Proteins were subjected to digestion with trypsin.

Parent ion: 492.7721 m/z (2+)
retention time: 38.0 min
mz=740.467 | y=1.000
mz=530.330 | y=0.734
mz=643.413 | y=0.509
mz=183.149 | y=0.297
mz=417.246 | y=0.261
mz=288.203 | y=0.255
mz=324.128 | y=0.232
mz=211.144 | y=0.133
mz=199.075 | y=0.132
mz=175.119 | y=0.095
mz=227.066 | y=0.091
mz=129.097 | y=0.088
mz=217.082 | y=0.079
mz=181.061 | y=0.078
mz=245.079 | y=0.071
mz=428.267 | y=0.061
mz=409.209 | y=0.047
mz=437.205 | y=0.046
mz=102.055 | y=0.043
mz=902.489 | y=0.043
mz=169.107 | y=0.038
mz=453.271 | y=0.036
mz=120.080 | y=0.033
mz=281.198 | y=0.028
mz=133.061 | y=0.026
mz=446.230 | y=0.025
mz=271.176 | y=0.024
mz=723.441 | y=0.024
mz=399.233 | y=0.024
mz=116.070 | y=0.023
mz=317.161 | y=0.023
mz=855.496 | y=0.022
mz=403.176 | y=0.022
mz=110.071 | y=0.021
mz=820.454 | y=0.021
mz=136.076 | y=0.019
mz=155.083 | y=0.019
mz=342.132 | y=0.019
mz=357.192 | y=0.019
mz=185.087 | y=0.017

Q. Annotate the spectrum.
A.
* 175.119 = y1 +R
* 288.203 = y2 +I
* 417.246 = y3 +E
* 530.330 = y4 +L
* 643.413 = y5 +L
* 740.467 = y6 +P
* 855.496 = y7 +D
* 245.079 = b2 +ED
* 342.132 = b3 +P
* 271.176 = y2-NH3
* 399.233 = y3-H2O
* 723.441 = y6-NH3
* 227.066 = b2-H2O
* 437.205 = b4-H2O
* 102.055 = a1
* 217.082 = a2
* 183.149 = internal PL-CO
* 211.144 = internal PL
* 453.271 = internal PLLE

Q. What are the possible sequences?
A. EDPLLEIR
ID confidence: very high

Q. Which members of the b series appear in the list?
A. b2 and b3.

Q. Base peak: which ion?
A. Ion: y6. m/z: 740.467. Corresponds to the last 6 residues (PLLEIR), charge 1+.